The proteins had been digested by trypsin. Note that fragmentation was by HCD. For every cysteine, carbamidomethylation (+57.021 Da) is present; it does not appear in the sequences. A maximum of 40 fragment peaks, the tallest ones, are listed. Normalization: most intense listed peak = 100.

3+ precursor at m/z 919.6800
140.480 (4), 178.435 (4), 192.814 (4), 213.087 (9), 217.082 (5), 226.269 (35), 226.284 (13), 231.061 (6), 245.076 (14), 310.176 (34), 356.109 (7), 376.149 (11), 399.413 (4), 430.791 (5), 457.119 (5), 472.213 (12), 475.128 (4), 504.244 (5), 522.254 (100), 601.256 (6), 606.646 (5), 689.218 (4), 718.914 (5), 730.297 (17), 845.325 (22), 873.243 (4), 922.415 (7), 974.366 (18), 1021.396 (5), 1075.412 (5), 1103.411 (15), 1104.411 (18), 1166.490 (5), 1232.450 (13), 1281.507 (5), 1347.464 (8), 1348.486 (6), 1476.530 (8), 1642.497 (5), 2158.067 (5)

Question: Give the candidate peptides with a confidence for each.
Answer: READEEDEEEDEDDEDDGIPDYK
Estimated probability: 0.99
Other contenders: none in contention

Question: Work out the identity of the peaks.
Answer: y4 (522.25), y2 (310.18), b7 (845.33), b9 iso1 (1104.41), b8 (974.37), b6 (730.30), b9 (1103.41), int. DE (245.08), b10 (1232.45), b4 (472.21), int. PDY (376.15), int. PD (213.09), b12 (1476.53), y8 (922.42), b5 (601.26), int. DD (231.06), int. DE-CO (217.08), y10 (1166.49), y11 (1281.51), a9 (1075.41), y4-H2O (504.24), int. DEDD (475.13)